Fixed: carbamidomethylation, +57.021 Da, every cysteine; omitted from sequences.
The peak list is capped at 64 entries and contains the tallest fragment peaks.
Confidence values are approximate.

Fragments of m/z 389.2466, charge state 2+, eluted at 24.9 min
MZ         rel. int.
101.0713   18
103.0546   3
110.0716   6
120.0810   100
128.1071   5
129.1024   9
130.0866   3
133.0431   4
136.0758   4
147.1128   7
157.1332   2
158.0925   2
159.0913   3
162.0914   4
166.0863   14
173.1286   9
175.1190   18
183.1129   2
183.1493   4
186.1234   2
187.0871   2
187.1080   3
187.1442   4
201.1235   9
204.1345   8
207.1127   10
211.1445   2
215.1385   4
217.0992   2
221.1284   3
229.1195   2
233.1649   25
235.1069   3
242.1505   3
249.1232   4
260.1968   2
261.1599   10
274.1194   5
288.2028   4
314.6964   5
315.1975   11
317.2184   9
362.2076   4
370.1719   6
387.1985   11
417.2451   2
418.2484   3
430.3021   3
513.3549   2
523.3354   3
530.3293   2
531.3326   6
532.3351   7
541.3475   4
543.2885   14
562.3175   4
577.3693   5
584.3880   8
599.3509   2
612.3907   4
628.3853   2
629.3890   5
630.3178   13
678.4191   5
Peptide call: VTFLLGK
Confidence in the match: 0.95
Other possibilities: nothing close
Modifications: none | Molecular formula: C38H64N8O9 | Theoretical neutral mass: 776.4796 Da | Intensity explained: 39% | Protein: V-type proton ATPase subunit a, Golgi isoform (STV1, P37296) | Taxon: Saccharomyces cerevisiae | Specificity: one end was not made by the enzyme | Residues whose order the peaks leave open: none
Peak annotations:
mz,ion
147.11,y1+
204.13,y2+
317.22,y3+
430.30,y4+
577.37,y5+
678.42,y6+
201.12,b2+
129.10,y1-H2O+
130.09,y1-NH3+
186.12,y2-H2O+
187.11,y2-NH3+
183.11,b2-H2O+
173.13,a2+
362.21,int. TFL
120.08,F immonium

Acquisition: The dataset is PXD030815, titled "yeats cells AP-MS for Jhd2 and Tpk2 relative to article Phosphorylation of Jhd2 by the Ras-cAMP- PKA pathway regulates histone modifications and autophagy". Species sampled: Saccharomyces cerevisiae. Proteolytic enzyme: trypsin. Fragment spectra were generated by HCD and measured on Q Exactive HF.